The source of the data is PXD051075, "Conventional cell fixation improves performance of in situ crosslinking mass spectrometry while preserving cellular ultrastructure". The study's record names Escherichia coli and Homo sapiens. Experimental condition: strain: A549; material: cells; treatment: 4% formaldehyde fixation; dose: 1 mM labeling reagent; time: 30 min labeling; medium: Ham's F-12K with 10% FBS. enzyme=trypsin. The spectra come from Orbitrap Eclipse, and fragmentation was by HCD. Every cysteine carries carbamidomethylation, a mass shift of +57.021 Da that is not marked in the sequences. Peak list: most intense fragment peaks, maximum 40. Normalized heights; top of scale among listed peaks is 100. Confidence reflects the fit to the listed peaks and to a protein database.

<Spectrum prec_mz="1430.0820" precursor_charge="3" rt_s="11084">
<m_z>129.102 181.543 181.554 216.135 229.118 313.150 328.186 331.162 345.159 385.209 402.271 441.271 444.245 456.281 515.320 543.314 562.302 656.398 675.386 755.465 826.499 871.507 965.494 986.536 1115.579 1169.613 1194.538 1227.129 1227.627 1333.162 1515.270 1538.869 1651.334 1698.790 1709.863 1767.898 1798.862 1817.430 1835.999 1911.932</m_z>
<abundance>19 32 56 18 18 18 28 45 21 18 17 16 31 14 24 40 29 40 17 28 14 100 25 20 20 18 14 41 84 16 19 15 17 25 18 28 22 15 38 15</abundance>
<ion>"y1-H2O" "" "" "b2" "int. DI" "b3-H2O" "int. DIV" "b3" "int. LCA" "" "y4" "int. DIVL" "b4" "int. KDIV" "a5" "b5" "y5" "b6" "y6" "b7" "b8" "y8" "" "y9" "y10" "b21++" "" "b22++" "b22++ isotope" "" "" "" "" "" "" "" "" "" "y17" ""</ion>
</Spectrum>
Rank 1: SKDIVLVAYSALGSHREEPWVDPNSPVLLEDPVLCALAK (strong, 90%)
Formula: C193H307N49O59S
Theoretical neutral mass: 4287.2249 Da
Mass error: -0.2 ppm
Intensity explained: 69%
Cleavages seen: 15 of 38
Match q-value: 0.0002